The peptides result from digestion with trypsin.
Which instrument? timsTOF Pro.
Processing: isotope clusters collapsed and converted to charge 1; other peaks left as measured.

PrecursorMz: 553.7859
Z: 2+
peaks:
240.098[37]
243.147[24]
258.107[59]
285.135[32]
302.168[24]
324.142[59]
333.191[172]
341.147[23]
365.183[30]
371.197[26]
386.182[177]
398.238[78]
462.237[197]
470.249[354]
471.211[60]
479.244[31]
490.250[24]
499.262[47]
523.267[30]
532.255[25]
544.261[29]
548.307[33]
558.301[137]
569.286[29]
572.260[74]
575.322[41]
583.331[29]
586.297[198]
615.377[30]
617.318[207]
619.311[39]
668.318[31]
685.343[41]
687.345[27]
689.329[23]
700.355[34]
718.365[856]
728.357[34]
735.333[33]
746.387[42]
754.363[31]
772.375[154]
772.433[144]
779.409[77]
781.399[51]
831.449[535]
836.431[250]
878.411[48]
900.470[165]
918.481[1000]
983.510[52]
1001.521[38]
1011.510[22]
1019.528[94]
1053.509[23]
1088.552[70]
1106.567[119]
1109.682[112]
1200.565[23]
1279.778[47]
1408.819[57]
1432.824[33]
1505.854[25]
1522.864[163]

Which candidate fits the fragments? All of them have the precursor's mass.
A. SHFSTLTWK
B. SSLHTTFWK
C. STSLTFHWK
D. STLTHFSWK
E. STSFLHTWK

Candidate C.

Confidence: 99%
Ions assigned:
333.191 → y2
470.249 → y3
617.318 → y4
718.365 → y5
831.449 → y6
918.481 → y7
1019.528 → y8
490.250 → b5
700.355 → y5-H2O
900.470 → y7-H2O
1001.521 → y8-H2O
258.107 → b3-H2O
619.311 → b6-H2O
1106.567 → prec
285.135 → int(FH)
302.168 → int(TSL)
324.142 → int(HW)
386.182 → int(TFH)
471.211 → int(FHW)
499.262 → int(LTFH)
572.260 → int(TFHW)